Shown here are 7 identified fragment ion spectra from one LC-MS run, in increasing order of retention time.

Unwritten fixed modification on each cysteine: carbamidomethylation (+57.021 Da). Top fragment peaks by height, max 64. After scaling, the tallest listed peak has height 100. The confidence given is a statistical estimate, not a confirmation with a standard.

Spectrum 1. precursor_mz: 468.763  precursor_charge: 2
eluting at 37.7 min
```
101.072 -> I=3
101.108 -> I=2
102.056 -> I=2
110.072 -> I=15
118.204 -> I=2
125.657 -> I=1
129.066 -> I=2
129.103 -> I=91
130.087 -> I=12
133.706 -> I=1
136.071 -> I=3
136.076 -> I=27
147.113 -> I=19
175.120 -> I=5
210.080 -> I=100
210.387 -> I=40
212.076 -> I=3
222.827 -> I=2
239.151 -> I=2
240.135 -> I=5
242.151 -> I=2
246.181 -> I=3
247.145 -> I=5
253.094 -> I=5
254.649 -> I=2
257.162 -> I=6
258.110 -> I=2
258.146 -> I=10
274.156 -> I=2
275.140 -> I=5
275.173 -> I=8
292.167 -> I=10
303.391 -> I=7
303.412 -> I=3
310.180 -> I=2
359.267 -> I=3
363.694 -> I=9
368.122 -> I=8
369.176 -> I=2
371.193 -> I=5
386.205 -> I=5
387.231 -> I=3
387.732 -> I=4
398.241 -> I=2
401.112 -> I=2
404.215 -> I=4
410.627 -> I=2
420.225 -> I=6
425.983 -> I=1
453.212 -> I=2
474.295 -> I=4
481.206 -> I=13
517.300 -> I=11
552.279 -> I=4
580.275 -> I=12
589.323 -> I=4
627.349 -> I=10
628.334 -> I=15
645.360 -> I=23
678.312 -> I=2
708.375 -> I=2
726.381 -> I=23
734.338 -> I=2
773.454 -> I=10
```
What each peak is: y1 +K 147.11; y2 +Q 275.17; y3 +E 404.22; y4 +L 517.30; y5 +Q 645.36; y6 +K 773.45; y6²⁺ 387.23; b2 +YK 292.17; b3 +Q 420.23; y1-H2O 129.10; y1-NH3 130.09; y2-H2O 257.16; y2-NH3 258.15; y3-H2O 386.21; y5-H2O 627.35; y5-NH3 628.33; b2-H2O 274.16; b2-NH3 275.14; int. QLE 371.19; immonium Q 101.07; immonium K 101.11; immonium E 102.06; immonium Y 136.08
Proposed peptide: YKQLEQK
Assignment confidence: high, 99%
Competing matches: none found

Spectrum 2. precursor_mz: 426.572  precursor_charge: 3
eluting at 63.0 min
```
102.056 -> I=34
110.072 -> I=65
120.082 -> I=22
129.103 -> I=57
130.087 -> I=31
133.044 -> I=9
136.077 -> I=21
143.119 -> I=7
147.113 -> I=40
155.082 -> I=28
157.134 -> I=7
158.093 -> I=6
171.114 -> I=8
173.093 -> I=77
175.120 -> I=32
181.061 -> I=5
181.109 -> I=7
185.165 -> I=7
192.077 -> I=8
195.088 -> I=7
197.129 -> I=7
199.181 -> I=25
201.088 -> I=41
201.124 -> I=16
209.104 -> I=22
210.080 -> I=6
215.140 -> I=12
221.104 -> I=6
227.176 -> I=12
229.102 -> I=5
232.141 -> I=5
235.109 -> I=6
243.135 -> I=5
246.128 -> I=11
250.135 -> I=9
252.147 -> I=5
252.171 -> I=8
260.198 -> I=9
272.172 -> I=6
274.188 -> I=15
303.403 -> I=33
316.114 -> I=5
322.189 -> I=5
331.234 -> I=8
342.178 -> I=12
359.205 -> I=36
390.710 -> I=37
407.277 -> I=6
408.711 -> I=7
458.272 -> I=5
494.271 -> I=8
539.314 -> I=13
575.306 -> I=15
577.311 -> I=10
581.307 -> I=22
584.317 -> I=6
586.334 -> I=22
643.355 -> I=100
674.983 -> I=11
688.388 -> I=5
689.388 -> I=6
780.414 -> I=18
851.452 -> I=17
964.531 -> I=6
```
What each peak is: y1 +R 175.12; y3 +PS 359.21; y4 +V 458.27; y6 +GA 586.33; y7 +G 643.36; y8 +H 780.41; y8²⁺ 390.71; y9 +A 851.45; y10 +L 964.53; y11²⁺ +I 539.31; b2 +AE 201.09; y1-NH3 158.09; y3-NH3 342.18; a2 173.09; int. AV-CO 143.12; int. AV 171.11; int. AH-CO 181.11; int. HG 195.09; int. VP 197.13; int. IL-CO 199.18; int. AH 209.10; int. EI-CO 215.14; int. IL 227.18; int. EI 243.14; int. LAH 322.19; immonium E 102.06; immonium H 110.07
Proposed peptide: AEILAHGGAVPSR
Assignment confidence: high, 99%
Competing matches: none found

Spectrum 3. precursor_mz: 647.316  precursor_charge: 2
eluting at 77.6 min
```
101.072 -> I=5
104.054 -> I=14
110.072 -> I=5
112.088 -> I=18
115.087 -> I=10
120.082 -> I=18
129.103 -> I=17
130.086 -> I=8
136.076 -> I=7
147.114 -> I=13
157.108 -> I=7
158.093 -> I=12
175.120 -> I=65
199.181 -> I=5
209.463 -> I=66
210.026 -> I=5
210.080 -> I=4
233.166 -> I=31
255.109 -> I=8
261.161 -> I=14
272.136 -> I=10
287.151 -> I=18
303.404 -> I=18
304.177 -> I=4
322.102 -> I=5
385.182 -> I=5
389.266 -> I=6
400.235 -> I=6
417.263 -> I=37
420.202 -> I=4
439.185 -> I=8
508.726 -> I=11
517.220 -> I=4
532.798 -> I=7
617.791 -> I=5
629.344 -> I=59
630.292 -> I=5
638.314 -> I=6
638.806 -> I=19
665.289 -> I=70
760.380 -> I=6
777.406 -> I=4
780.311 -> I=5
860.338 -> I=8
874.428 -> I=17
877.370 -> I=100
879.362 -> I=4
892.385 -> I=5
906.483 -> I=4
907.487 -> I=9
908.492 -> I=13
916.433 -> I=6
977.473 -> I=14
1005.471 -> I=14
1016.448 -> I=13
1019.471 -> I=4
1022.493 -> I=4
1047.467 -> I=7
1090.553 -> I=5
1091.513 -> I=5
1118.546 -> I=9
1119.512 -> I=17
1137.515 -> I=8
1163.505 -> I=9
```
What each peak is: y1 +R 175.12; y3 +MN 420.20; y5 +MN 665.29; y6 +D 780.31; y7 +P 877.37; y7²⁺ 439.19; b2 +IF 261.16; b3 +R 417.26; b5 +PD 629.34; b6 +M 760.38; b7 +N 874.43; b8 +M 1005.47; b9 +N 1119.51; y1-H2O 157.11; y1-NH3 158.09; y2-NH3 272.14; y4-NH3 517.22; y7-NH3 860.34; y8-NH3 1016.45; y8-NH3²⁺ 508.73; y9-NH3 1163.51; b3-NH3 400.24; a2 233.17; a3 389.27; a8 977.47; a9 1091.51; precursor-H2O²⁺ 638.31; precursor-NH3²⁺ 638.81; int. FR 304.18; immonium M 104.05; immonium R-NH3 112.09; immonium F 120.08
Proposed peptide: IFRPDMNMNR
Assignment confidence: high, 99%
Competing matches: none found

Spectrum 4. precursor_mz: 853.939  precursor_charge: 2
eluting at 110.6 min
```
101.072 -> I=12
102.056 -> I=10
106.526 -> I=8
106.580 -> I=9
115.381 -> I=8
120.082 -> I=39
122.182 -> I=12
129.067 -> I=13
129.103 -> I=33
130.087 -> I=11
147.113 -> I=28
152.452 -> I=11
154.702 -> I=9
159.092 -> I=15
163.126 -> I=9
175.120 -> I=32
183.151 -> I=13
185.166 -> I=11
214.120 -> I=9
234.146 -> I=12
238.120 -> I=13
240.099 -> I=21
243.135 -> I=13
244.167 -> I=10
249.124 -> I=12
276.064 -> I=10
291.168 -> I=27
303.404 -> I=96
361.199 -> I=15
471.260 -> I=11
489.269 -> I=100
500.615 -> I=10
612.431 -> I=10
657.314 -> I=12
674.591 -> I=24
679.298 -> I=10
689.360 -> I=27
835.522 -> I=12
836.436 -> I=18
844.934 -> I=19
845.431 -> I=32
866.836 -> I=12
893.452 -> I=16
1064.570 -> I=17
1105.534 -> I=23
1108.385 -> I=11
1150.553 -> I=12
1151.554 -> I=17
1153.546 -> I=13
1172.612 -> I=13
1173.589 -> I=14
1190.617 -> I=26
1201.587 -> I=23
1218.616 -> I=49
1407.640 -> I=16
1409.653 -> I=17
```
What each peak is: y1 +K 147.11; y2 +S 234.15; y3 +G 291.17; y5 +PT 489.27; b5 657.31; b9 1105.53; b10 +L 1218.62; y1-H2O 129.10; y1-NH3 130.09; y5-H2O 471.26; b10-NH3 1201.59; a1 101.07; a10 1190.62; precursor-H2O²⁺ 844.93; precursor-NH3²⁺ 845.43; immonium E 102.06; immonium F 120.08; immonium W 159.09
Proposed peptide: QGWERPGFFLPTGSK
Assignment confidence: fairly high, 90%
Competing matches: none found

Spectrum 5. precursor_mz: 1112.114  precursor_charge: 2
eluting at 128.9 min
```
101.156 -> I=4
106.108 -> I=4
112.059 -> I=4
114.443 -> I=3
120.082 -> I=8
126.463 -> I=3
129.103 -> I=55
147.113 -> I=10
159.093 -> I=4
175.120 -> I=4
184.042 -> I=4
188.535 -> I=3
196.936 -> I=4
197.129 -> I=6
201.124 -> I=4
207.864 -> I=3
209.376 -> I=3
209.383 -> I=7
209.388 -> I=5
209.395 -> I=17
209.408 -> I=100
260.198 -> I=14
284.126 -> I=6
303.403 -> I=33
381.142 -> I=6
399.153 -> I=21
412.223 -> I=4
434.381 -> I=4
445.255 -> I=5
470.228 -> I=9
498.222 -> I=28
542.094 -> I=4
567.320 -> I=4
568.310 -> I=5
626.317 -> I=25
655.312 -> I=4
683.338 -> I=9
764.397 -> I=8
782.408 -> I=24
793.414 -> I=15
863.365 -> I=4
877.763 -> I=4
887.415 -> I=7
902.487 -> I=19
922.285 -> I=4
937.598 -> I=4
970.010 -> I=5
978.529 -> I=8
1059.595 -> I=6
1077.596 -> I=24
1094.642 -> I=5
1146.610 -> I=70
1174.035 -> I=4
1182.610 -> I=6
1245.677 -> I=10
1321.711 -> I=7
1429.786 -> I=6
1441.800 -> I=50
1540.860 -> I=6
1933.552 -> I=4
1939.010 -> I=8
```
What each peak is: y1 +K 147.11; y2 +L 260.20; y8 902.49; y10 +PF 1146.61; y11 +V 1245.68; y13 +PV 1441.80; y14 +V 1540.86; y18 1939.01; y18²⁺ 970.01; b6 568.31; b7 +D 683.34; b8 +V 782.41; b10 +PV 978.53; b11 +V 1077.60; b13 +PF 1321.71; b8-H2O 764.40; b11-H2O 1059.60; a2 129.10; int. VP 197.13; int. SL 201.12; int. PGE 284.13; int. PGED 399.15; int. KPGE 412.22; int. PGEDV 498.22; immonium F 120.08
Proposed peptide: GVKPGEDVPVVPFPTSLEDLK
Assignment confidence: fairly high, 90%
Competing matches: none found

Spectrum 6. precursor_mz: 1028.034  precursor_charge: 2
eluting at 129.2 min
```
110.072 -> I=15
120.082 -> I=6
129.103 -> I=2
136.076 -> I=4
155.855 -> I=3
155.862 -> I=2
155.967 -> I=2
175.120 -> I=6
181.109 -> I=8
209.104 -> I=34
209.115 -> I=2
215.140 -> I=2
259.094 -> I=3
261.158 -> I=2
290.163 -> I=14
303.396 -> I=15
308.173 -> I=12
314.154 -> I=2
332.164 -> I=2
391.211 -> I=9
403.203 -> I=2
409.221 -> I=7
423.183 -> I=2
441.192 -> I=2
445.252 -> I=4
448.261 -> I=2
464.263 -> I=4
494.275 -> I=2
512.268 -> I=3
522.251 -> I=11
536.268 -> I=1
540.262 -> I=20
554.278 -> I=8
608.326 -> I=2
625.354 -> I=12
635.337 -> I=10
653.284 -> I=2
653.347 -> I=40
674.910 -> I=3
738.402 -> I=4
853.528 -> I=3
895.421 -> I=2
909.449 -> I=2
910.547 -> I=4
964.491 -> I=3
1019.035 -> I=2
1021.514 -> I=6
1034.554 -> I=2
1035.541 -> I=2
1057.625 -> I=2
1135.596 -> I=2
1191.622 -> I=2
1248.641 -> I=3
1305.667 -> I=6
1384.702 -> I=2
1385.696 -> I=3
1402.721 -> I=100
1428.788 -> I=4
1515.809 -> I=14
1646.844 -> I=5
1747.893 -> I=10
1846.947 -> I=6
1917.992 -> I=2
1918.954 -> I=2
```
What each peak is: y1 +R 175.12; y4 +GYV 494.28; y6 +LM 738.40; y8 +PE 964.49; y9 +G 1021.51; y11 +GI 1191.62; y12 +G 1248.64; y13 +G 1305.67; y14 +P 1402.72; y15 +L 1515.81; y16 +M 1646.84; y17 +T 1747.89; y18 +V 1846.95; y19 +A 1917.99; b2 +HA 209.10; b3 +V 308.17; b4 +T 409.22; b5 +M 540.26; b6 +L 653.35; b11 1034.55; y14-H2O 1384.70; y14-NH3 1385.70; b3-H2O 290.16; b4-H2O 391.21; b5-H2O 522.25; b6-H2O 635.34; a2 181.11; a5 512.27; a6 625.35; precursor-H2O²⁺ 1019.04; int. VTM-H2O 314.15; int. VTM 332.16; int. AVTM 403.20; int. VTML 445.25; immonium H 110.07; immonium Y 136.08
Proposed peptide: HAVTMLPGGGIGPELMGYVR
Assignment confidence: high, 99%
Competing matches: none found

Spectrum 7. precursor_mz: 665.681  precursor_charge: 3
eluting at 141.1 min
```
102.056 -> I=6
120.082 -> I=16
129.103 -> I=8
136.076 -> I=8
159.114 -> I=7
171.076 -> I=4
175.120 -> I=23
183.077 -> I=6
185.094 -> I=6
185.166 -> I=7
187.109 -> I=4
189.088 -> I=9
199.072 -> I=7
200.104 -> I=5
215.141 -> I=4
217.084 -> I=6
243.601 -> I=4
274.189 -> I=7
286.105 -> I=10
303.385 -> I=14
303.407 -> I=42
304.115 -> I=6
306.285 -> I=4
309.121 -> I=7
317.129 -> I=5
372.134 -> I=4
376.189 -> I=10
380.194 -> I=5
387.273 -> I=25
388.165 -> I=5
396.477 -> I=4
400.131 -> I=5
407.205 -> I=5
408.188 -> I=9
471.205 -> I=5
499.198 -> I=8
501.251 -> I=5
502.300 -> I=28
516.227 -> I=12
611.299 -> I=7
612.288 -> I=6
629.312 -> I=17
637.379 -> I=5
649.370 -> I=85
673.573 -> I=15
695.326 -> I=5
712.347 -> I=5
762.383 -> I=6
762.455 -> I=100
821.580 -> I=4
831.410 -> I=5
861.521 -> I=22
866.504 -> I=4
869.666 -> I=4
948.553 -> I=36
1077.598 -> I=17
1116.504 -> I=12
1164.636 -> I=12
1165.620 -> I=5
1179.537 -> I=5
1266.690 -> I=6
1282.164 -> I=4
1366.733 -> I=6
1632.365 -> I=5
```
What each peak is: y1 +R 175.12; y2 +V 274.19; y3 +L 387.27; y4 +D 502.30; y5 +F 649.37; y6 +I 762.46; y7 +V 861.52; y8 +S 948.55; y9 +E 1077.60; y10 +S 1164.64; y12 +TT 1366.73; b2 +QA 200.10; b5 +GCV 516.23; b6 +I 629.31; b8 +TT 831.41; b2-NH3 183.08; b4-NH3 400.13; b5-NH3 499.20; b6-H2O 611.30; b6-NH3 612.29; b7-H2O 712.35; b11-H2O 1116.50; int. SV-CO 159.11; int. TS-H2O 171.08; int. SV 187.11; int. TS 189.09; int. SE-H2O 199.07; int. IT 215.14; int. SE 217.08; int. SES-H2O 286.11; int. SES 304.12; int. GCV 317.13; int. IFD 376.19; int. AGCV 388.17; immonium E 102.06; immonium F 120.08
Proposed peptide: QAGCVITTSESVIFDLVR
Assignment confidence: high, 99%
Competing matches: none found

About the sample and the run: The sample comes from Drosophila melanogaster. Proteolysis was carried out with trypsin. The method of fragmentation was HCD.